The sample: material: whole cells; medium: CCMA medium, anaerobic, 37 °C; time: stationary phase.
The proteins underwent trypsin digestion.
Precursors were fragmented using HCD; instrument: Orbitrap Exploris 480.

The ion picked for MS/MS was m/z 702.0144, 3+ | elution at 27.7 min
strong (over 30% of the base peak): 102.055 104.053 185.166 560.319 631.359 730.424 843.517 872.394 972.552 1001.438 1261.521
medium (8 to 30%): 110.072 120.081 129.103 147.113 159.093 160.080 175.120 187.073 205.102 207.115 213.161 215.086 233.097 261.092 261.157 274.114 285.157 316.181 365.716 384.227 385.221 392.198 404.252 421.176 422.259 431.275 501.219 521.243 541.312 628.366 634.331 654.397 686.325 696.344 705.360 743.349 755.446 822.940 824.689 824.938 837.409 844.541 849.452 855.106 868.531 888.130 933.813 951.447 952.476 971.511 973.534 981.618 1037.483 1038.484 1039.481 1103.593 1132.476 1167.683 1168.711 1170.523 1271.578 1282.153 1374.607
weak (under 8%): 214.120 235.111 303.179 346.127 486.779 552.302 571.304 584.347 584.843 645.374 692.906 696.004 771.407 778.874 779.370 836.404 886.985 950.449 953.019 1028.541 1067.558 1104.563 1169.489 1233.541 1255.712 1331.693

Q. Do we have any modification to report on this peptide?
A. No reportable modification.

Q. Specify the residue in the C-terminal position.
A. R, that is, arginine.

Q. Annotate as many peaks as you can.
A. 175.120 -> y1, 303.179 -> y2, 431.275 -> y3, 560.319 -> y4, 631.359 -> y5, 316.181 -> y5++, 730.424 -> y6, 365.716 -> y6++, 843.517 -> y7, 422.259 -> y7++, 972.552 -> y8, 486.779 -> y8++, 1103.593 -> y9, 552.302 -> y9++, 385.221 -> b3, 571.304 -> b4, 686.325 -> b5, 743.349 -> b6, 872.394 -> b7, 1001.438 -> b8, 501.219 -> b8++, 1132.476 -> b9, 1261.521 -> b10, 1374.607 -> b11, 696.004 -> prec-H2O+++, 185.166 -> internal LV-CO, 187.073 -> internal GE, 213.161 -> internal LV, 261.092 -> internal EM, 102.055 -> imm(E), 104.053 -> imm(M), 159.093 -> imm(W), 696.344 -> prec-H2O+++ M+1

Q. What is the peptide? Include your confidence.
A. RIDWDGEEMELVAEKQR
Confidence in the match: 99%
Likely interfering peptide: MTMSNMAIEMGGK (2+), giving 147.113 -> y1, 233.097 -> b2, 261.157 -> y3, 392.198 -> y4, 521.243 -> y5, 705.360 -> y7, 836.404 -> y8, 950.449 -> y9, 1037.483 -> y10